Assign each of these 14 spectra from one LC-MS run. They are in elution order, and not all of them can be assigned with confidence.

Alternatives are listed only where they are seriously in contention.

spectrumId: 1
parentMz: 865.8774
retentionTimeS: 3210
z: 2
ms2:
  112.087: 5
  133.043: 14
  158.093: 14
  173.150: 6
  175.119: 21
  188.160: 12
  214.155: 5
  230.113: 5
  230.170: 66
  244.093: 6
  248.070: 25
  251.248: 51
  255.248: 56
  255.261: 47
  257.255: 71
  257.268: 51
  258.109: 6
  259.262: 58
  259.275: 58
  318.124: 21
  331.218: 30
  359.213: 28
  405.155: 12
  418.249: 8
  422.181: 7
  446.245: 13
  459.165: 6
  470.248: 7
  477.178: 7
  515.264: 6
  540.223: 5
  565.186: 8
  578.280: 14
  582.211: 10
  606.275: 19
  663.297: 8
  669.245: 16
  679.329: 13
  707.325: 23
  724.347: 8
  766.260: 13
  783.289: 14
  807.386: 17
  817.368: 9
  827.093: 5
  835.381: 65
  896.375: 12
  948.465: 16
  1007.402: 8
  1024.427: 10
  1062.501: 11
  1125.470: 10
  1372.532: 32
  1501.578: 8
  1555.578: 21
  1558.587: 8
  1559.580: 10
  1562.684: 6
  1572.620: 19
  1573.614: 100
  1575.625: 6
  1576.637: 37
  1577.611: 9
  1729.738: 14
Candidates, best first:
1) [TMT6plex]-ESC[Carbamidomethyl]TQINSC[Carbamidomethyl]SC[Carbamidomethyl]R (0.99)
Elemental formula: C62[13C]4H112N21[15N]O26S3 | Calculated mass: 1729.7385 Da | Observed mass: 1729.740 Da
Annotated peaks:
175.12	y1 +R
422.18	y3 +SC[Carbamidomethyl]
582.21	y4 +C[Carbamidomethyl]
669.25	y5 +S
783.29	y6 +N
896.38	y7 +I
1024.43	y8 +Q
1125.47	y9 +T
1372.53	y11 +SC[Carbamidomethyl]
359.21	b1 +[TMT6plex]-E
446.25	b2 +S
606.28	b3 +C[Carbamidomethyl]
707.33	b4 +T
835.38	b5 +Q
948.47	b6 +I
1062.50	b7 +N
158.09	y1-NH3
318.12	y2-NH3
405.16	y3-NH3
565.19	y4-NH3
766.26	y6-NH3
1007.40	y8-NH3
817.37	b5-H2O
331.22	a1
418.25	a2
578.28	a3
679.33	a4
807.39	a5
477.18	int. SC[Carbamidomethyl]TQ
112.09	imm. R-NH3
133.04	imm. C(cam)
230.17	intact tag

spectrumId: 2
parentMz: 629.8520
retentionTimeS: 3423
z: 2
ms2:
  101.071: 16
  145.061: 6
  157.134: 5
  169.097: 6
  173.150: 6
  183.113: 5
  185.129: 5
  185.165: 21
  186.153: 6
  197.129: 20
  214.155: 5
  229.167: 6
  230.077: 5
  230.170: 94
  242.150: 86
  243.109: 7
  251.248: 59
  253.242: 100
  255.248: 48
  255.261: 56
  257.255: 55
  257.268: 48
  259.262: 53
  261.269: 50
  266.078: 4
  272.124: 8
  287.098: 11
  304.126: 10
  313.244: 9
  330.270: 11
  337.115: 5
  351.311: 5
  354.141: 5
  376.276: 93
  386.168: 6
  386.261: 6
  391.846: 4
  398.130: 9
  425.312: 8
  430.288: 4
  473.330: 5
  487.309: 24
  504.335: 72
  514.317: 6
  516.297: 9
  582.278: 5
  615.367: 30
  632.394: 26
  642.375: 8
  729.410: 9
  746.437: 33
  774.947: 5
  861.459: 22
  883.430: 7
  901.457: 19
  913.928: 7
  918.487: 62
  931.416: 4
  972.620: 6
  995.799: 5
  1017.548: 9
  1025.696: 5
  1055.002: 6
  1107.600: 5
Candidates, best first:
1) GALVGDNQQK[TMT6plex] (0.99)
Elemental formula: C50[13C]4H92N15[15N]O18 | Calculated mass: 1257.6880 Da | Observed mass: 1257.689 Da
Annotated peaks:
376.28	y1 +K[TMT6plex]
504.34	y2 +Q
632.39	y3 +Q
746.44	y4 +N
861.46	y5 +D
918.49	y6 +G
1017.55	y7 +V
242.15	b3 +GAL
883.43	b9
487.31	y2-NH3
615.37	y3-NH3
729.41	y4-NH3
901.46	y6-NH3
101.07	a2
214.16	a3
272.12	int. VGD
287.10	int. GDN
386.17	int. VGDN
230.17	intact tag

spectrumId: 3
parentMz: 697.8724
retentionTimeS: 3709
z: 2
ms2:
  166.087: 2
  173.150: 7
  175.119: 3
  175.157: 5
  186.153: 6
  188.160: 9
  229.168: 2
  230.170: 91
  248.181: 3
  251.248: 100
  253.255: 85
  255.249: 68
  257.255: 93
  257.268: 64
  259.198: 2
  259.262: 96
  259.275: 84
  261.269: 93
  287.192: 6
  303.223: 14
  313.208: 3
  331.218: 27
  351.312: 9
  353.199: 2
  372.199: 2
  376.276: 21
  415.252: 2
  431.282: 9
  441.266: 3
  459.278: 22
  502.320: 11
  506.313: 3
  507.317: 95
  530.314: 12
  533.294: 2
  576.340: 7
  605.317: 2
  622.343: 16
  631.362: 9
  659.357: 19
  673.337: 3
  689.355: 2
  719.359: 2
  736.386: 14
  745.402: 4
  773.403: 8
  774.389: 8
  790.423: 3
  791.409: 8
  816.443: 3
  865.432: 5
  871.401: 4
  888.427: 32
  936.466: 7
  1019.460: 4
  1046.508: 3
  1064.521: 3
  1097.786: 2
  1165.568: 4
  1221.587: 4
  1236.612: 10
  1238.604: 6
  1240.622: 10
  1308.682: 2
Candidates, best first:
1) [TMT6plex]-TQAENN[Deamidated]MK[TMT6plex] (0.99)
Elemental formula: C52[13C]8H101N13[15N]2O20S | Calculated mass: 1393.7277 Da | Observed mass: 1393.730 Da
Annotated peaks:
376.28	y1 +K[TMT6plex]
507.32	y2 +M
622.34	y3 +N[Deamidated]
736.39	y4 +N
865.43	y5 +E
936.47	y6 +A
1064.52	y7 +Q
331.22	b1 +[TMT6plex]-T
459.28	b2 +Q
530.31	b3 +A
659.36	b4 +E
773.40	b5 +N
888.43	b6 +N[Deamidated]
1019.46	b7 +M
605.32	y3-NH3
719.36	y4-NH3
1046.51	y7-H2O
441.27	b2-H2O
871.40	b6-NH3
303.22	a1
431.28	a2
502.32	a3
631.36	a4
745.40	a5
689.36	p-NH3^2
230.17	intact tag

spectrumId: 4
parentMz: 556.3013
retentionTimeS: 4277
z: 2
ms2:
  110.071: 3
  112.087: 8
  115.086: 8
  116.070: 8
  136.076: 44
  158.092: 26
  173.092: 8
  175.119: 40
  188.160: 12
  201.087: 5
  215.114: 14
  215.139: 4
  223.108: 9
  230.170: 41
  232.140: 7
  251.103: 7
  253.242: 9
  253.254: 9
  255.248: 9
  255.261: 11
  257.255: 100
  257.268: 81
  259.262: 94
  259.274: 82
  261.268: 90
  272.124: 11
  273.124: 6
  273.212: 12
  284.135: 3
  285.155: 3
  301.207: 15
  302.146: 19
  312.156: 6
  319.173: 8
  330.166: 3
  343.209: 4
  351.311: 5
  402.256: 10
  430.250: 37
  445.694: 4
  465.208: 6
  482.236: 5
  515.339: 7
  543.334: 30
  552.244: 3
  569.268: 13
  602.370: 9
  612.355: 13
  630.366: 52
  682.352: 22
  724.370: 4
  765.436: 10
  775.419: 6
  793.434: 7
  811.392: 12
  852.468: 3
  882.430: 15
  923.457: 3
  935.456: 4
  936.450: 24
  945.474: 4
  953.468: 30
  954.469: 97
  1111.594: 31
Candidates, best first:
1) [TMT6plex]-ADLTYSGR (0.99)
Elemental formula: C45[13C]4H79N12[15N]O16 | Calculated mass: 1110.5872 Da | Observed mass: 1110.588 Da
Annotated peaks:
175.12	y1 +R
232.14	y2 +G
319.17	y3 +S
482.24	y4 +Y
811.39	y7 +DLT
301.21	b1 +[TMT6plex]-A
630.37	b4 +DLT
793.43	b5 +Y
158.09	y1-NH3
215.11	y2-NH3
302.15	y3-NH3
465.21	y4-NH3
612.36	b4-H2O
775.42	b5-H2O
273.21	a1
602.37	a4
765.44	a5
1111.59	p
312.16	int. DLT-H2O
330.17	int. DLT
112.09	imm. R-NH3
136.08	imm. Y
230.17	intact tag

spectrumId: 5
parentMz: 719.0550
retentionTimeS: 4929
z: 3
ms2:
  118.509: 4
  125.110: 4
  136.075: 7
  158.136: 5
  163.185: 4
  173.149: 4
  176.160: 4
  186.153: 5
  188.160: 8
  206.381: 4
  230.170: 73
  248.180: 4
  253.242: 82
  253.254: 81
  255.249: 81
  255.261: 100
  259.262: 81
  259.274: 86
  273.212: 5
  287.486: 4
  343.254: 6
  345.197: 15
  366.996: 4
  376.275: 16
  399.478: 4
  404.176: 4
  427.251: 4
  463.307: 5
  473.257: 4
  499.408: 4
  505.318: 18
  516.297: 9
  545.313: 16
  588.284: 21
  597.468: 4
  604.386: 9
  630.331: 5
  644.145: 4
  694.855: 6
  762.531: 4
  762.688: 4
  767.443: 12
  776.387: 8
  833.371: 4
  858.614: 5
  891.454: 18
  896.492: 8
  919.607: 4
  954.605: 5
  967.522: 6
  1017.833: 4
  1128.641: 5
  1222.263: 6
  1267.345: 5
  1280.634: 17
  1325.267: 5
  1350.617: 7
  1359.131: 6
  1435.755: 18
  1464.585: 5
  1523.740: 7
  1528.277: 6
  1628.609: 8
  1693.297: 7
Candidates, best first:
1) [TMT6plex]-DQN[Deamidated]K[TMT6plex]NEAEYVEK[TMT6plex] (0.90)
Elemental formula: C85[13C]12H154N19[15N]3O32 | Calculated mass: 2154.1413 Da | Observed mass: 2154.143 Da
Annotated peaks:
376.28	y1 +K[TMT6plex]
505.32	y2 +E
604.39	y3 +V
767.44	y4 +Y
896.49	y5 +E
967.52	y6 +A
345.20	b1 +[TMT6plex]-D
473.26	b2 +Q
588.28	b3 +N[Deamidated]
630.33	b7^2
694.86	b8^2 +E
776.39	b9^2 +Y
136.08	imm. Y
230.17	intact tag

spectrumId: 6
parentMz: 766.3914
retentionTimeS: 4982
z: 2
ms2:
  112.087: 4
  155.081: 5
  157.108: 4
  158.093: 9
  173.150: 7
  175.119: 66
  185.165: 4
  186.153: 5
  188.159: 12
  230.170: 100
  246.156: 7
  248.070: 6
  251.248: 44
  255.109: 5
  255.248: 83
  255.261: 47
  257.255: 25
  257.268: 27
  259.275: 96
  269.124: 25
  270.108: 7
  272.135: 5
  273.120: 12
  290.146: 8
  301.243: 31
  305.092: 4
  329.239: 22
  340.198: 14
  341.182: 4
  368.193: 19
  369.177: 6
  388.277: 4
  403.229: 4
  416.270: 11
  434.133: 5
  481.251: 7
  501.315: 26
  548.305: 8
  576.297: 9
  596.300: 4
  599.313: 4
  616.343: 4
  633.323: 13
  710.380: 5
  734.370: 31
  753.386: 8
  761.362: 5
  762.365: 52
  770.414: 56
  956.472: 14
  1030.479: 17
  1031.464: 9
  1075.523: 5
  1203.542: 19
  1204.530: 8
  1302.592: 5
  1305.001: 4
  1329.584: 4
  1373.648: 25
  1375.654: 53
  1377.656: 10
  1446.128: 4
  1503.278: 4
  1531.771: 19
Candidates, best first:
1) [TMT6plex]-VSC[Carbamidomethyl]GEPGNVIN[Deamidated]R (0.99)
Elemental formula: C60[13C]4H107N18[15N]O22S | Calculated mass: 1530.7663 Da | Observed mass: 1530.768 Da
Annotated peaks:
175.12	y1 +R
290.15	y2 +N[Deamidated]
403.23	y3 +I
616.34	y5 +NV
770.41	y7 +PG
956.47	y9 +GE
1203.54	y11 +SC[Carbamidomethyl]
329.24	b1 +[TMT6plex]-V
416.27	b2 +S
576.30	b3 +C[Carbamidomethyl]
633.32	b4 +G
762.37	b5 +E
1030.48	b8 +PGN
157.11	y1-H2O
158.09	y1-NH3
272.14	y2-H2O
273.12	y2-NH3
599.31	y5-NH3
753.39	y7-NH3
301.24	a1
388.28	a2
548.31	a3
734.37	a5
1531.77	p
269.12	int. PGN
305.09	int. SC[Carbamidomethyl]G
368.19	int. PGNV
434.13	int. SC[Carbamidomethyl]GE
596.30	int. PGNVIN[Deamidated]
112.09	imm. R-NH3
230.17	intact tag

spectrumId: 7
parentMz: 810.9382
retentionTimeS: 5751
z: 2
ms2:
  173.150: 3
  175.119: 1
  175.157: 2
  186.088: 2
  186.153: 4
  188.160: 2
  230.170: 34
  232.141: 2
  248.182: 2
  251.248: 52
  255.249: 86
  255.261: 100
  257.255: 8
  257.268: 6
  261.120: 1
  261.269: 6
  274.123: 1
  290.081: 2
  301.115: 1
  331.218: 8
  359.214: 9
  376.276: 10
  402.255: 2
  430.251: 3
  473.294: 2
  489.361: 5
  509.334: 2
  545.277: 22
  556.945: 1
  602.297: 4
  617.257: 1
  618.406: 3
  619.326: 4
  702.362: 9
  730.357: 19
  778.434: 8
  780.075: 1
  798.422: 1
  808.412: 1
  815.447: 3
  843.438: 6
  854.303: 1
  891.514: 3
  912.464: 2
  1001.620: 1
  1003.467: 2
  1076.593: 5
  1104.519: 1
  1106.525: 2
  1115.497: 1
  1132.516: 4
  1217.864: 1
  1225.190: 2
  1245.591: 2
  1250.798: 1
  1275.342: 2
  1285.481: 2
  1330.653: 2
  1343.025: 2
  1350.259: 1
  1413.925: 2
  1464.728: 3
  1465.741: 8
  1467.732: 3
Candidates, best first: no peptide assigned
Observed mass: 1619.862 Da

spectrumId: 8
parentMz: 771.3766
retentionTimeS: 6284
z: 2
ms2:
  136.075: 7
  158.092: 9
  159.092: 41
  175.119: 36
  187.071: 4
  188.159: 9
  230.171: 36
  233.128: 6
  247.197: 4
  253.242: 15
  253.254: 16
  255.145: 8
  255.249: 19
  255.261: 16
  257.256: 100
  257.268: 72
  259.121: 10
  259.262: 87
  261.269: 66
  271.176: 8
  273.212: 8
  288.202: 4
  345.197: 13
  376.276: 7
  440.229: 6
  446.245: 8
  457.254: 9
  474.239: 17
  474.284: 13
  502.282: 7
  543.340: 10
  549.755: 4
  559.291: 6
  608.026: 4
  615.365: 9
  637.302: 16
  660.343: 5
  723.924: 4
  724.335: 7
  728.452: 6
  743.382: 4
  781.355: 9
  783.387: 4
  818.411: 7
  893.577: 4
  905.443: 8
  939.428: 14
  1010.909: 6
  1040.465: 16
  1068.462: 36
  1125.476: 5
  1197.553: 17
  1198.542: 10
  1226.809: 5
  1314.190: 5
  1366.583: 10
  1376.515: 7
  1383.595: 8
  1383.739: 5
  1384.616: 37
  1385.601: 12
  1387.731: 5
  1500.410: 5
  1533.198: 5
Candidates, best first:
1) [TMT6plex]-DEYSGTGEWIR (0.75)
Observed mass: 1540.739 Da
Annotated peaks:
175.12	y1 +R
288.20	y2 +I
474.28	y3 +W
660.34	y5 +GE
818.41	y7 +GT
905.44	y8 +S
1197.55	y10 +EY
345.20	b1 +[TMT6plex]-D
474.24	b2 +E
637.30	b3 +Y
724.34	b4 +S
781.36	b5 +G
939.43	b7 +TG
1068.46	b8 +E
158.09	y1-NH3
271.18	y2-NH3
457.25	y3-NH3
743.38	y6-H2O
446.25	a2
1040.47	a8
136.08	imm. Y
159.09	imm. W
230.17	intact tag

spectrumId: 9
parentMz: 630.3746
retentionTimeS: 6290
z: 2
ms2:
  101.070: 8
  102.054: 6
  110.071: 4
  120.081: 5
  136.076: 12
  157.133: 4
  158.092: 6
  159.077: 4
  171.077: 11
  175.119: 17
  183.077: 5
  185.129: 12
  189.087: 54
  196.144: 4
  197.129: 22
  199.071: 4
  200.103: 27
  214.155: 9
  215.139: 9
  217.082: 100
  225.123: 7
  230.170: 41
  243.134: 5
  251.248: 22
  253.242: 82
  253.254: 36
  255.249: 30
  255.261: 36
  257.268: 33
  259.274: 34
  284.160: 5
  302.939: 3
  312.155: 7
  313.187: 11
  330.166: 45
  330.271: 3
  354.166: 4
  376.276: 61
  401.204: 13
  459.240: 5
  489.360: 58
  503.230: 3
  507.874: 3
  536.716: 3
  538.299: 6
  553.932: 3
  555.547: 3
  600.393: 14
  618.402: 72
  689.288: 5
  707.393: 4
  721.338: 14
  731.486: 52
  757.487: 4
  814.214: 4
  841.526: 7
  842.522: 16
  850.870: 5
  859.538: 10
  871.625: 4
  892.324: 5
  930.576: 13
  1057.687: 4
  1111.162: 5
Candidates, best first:
1) SEIAQIELK[TMT6plex] (0.99)
Elemental formula: C53[13C]4H99N12[15N]O18 | Calculated mass: 1258.7336 Da | Observed mass: 1258.735 Da
Annotated peaks:
376.28	y1 +K[TMT6plex]
489.36	y2 +L
618.40	y3 +E
731.49	y4 +I
859.54	y5 +Q
930.58	y6 +A
217.08	b2 +SE
330.17	b3 +I
401.20	b4 +A
600.39	y3-H2O
842.52	y5-NH3
199.07	b2-H2O
312.16	b3-H2O
189.09	a2
157.13	int. IA-CO
185.13	int. IA
200.10	int. AQ
215.14	int. EI-CO
225.12	int. EI-H2O
243.13	int. EI
313.19	int. IAQ
101.07	imm. Q
102.05	imm. E
230.17	intact tag

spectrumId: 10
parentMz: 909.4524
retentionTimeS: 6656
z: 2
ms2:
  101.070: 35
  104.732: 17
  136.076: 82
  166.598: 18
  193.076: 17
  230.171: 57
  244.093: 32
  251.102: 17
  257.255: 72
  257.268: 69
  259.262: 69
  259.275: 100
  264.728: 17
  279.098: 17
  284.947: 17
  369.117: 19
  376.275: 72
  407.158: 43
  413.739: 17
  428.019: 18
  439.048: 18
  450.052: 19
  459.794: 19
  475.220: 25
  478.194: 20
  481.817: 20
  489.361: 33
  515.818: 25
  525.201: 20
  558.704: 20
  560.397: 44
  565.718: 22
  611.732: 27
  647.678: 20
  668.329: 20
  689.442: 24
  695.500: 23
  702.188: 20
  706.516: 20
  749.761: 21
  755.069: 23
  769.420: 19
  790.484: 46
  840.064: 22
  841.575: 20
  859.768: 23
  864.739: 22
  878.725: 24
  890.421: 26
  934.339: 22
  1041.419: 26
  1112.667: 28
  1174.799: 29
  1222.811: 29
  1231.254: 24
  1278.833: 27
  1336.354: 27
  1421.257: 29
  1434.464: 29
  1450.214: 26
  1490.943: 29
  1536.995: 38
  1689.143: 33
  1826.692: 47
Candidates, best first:
1) YDQAINC[Carbamidomethyl]YTEAIK[TMT6plex] (0.99)
Elemental formula: C77[13C]4H125N18[15N]O26S | Calculated mass: 1816.8868 Da | Observed mass: 1816.890 Da
Annotated peaks:
376.28	y1 +K[TMT6plex]
489.36	y2 +I
560.40	y3 +A
689.44	y4 +E
790.48	y5 +T
279.10	b2 +YD
407.16	b3 +Q
478.19	b4 +A
251.10	a2
101.07	imm. Q
136.08	imm. Y
230.17	intact tag

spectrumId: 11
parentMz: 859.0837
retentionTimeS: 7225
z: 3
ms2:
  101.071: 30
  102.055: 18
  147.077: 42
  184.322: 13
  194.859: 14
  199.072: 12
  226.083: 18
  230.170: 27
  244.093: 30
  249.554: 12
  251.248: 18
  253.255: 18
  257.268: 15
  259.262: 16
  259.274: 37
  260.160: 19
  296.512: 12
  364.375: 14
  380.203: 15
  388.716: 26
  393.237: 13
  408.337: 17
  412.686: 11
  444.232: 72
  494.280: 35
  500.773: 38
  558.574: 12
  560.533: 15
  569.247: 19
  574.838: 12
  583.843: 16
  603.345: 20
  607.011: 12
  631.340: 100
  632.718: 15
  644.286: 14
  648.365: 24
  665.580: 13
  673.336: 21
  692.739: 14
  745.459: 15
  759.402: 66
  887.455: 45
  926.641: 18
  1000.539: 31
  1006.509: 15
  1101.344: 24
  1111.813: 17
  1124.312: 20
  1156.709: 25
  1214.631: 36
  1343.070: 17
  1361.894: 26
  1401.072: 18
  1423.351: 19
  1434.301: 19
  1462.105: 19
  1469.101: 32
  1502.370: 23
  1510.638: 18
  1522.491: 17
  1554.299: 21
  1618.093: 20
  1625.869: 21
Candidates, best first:
1) [TMT6plex]-YTHQQLVDMGIEQGNENELQ (0.99)
Elemental formula: C106[13C]4H172N29[15N]O39S | Calculated mass: 2574.2223 Da | Observed mass: 2574.229 Da
Annotated peaks:
147.08	y1 +Q
260.16	y2 +L
393.24	b1 +[TMT6plex]-Y
494.28	b2 +T
631.34	b3 +H
759.40	b4 +Q
380.20	b4^2
887.46	b5 +Q
444.23	b5^2
1000.54	b6 +L
500.77	b6^2
1214.63	b8 +VD
673.34	b9^2 +M
603.35	a3
101.07	imm. Q
102.06	imm. E
230.17	intact tag

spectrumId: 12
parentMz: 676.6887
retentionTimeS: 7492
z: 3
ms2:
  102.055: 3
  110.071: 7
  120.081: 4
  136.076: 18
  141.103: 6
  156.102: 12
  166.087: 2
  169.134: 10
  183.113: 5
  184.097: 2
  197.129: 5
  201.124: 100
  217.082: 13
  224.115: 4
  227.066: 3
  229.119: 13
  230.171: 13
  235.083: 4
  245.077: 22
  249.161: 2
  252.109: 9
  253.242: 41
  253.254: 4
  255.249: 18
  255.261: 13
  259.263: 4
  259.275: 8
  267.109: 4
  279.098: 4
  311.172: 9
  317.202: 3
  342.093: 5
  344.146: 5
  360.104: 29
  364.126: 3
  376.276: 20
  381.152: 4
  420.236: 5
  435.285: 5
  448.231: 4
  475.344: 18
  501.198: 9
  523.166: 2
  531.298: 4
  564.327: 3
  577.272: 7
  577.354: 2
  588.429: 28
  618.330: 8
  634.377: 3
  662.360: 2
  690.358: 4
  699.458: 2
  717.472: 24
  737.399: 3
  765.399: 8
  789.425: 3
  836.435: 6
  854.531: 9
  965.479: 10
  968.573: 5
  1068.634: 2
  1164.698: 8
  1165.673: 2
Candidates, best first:
1) DIDEDYLPVNHELVK[TMT6plex] (0.99)
Elemental formula: C88[13C]4H143N20[15N]O30 | Calculated mass: 2027.0414 Da | Observed mass: 2027.044 Da
Annotated peaks:
376.28	y1 +K[TMT6plex]
475.34	y2 +V
588.43	y3 +L
717.47	y4 +E
854.53	y5 +H
968.57	y6 +N
1164.70	y8 +PV
229.12	b2 +DI
344.15	b3 +D
699.46	y4-H2O
201.12	a2
169.13	int. PV-CO
197.13	int. PV
217.08	int. DE-CO
224.12	int. NH-CO
227.07	int. DE-H2O
245.08	int. DE
252.11	int. NH
267.11	int. HE
279.10	int. DY
311.17	int. PVN
342.09	int. DED-H2O
360.10	int. DED
381.15	int. NHE
448.23	int. PVNH
523.17	int. DEDY
577.27	int. PVNHE
690.36	int. PVNHEL
102.06	imm. E
110.07	imm. H
136.08	imm. Y
230.17	intact tag

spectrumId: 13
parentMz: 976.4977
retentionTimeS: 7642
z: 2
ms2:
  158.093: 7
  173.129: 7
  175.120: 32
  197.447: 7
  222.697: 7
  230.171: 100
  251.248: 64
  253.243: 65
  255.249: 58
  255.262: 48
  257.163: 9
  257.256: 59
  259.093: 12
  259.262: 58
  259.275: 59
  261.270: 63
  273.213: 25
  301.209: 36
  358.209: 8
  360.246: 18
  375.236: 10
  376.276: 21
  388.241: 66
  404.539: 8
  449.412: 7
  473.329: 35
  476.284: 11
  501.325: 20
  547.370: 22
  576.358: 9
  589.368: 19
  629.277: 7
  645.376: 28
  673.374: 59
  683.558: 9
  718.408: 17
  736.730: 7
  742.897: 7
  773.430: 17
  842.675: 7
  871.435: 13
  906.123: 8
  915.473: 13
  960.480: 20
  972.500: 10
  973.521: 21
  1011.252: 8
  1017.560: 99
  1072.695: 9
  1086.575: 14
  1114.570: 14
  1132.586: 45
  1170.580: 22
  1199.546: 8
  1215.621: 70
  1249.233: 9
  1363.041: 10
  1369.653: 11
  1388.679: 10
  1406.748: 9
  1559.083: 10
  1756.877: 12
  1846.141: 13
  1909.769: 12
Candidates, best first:
1) [TMT6plex]-ASIGN[Deamidated]M[Oxidation]N[Deamidated]GIEEITTVR (0.98)
Elemental formula: C78[13C]4H139N20[15N]O31S | Calculated mass: 1950.9771 Da | Observed mass: 1950.981 Da
Annotated peaks:
175.12	y1 +R
375.24	y3 +TV
476.28	y4 +T
589.37	y5 +I
718.41	y6 +E
1017.56	y9 +GIE
1132.59	y10 +N[Deamidated]
301.21	b1 +[TMT6plex]-A
388.24	b2 +S
501.33	b3 +I
673.37	b5 +GN[Deamidated]
158.09	y1-NH3
257.16	y2-NH3
358.21	y3-NH3
1114.57	y10-H2O
1215.62	y11-CH4SO
871.44	b7-CH4SO
273.21	a1
360.25	a2
473.33	a3
645.38	a5
230.17	intact tag

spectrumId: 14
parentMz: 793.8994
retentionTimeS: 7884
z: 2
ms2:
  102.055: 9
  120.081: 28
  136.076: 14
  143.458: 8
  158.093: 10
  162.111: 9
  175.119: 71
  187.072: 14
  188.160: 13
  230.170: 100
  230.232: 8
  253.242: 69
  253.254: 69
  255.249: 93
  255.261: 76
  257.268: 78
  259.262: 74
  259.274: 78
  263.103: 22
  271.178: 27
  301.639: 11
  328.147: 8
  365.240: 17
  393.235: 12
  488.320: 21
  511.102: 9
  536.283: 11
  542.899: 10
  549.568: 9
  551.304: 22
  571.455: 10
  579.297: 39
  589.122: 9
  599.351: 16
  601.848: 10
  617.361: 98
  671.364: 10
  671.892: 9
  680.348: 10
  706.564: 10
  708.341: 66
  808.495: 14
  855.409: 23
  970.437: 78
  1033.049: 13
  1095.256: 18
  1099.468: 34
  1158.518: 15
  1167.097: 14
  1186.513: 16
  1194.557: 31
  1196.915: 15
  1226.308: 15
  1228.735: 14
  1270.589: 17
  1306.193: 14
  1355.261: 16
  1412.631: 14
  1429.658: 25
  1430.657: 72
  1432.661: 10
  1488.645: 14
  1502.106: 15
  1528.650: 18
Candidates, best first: no peptide assigned
Observed mass: 1585.784 Da

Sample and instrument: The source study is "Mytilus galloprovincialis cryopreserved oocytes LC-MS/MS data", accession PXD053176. The sample was prepared from Mytilus galloprovincialis. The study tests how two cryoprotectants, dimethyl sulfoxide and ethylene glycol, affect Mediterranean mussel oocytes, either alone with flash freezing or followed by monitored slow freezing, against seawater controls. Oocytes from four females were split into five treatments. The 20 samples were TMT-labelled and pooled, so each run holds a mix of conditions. Sample conditions: material: oocytes; multiplexed conditions: seawater control, DMSO 1.5 M, ethylene glycol 1.5 M, each cryoprotectant with flash freezing or monitored slow freezing; fraction: 2. The protease here was trypsin. These spectra were measured on LTQ Orbitrap Elite.